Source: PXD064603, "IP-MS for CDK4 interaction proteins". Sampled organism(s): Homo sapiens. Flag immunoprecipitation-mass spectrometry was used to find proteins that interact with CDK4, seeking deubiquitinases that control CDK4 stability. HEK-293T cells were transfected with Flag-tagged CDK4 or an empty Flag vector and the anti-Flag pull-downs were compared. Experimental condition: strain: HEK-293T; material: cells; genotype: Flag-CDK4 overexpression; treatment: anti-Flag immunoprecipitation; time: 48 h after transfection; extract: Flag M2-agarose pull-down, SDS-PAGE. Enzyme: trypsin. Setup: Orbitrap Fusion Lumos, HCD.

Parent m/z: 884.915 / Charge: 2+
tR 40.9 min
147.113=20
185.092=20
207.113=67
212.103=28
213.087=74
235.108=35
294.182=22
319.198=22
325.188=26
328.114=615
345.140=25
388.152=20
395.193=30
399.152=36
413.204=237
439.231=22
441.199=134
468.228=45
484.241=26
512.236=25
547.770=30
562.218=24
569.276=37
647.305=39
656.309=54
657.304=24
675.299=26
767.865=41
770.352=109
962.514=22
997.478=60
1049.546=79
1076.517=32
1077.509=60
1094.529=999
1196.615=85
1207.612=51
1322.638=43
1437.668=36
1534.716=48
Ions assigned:
y9: 1094.529
PDD internal: 328.114
PDDI internal: 441.199
y6: 770.352
PD internal: 213.087
a2: 207.113
y9-NH3: 1077.509
y8: 997.478
y5: 656.309
y10: 1207.612
y13: 1534.716
y3: 468.228
y11: 1322.638
y13^2: 767.865
a6: 647.305
y4: 569.276
APDD internal: 399.152
y12: 1437.668
b2: 235.108
y9-H2O: 1076.517
y9^2: 547.770
PN internal: 212.103
b6: 675.299
IPN internal: 325.188
b5: 562.218
y2: 294.182
PNIN internal: 439.231
PD-CO internal: 185.092
y1: 147.113
Putative peptide: YAPDDIPNINSTC[Propionamide]FK
Match confidence: 90%
Alternative assignments: nothing close
Elemental formula: C78H117N19O26S
Monoisotopic mass: 1767.8138 Da
Backbone bonds with an ion: 12 of 14
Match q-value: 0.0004
Protein match: Afadin (AFDN, P55196)
Taxon: Homo sapiens
Neutral mass: 1767.815 Da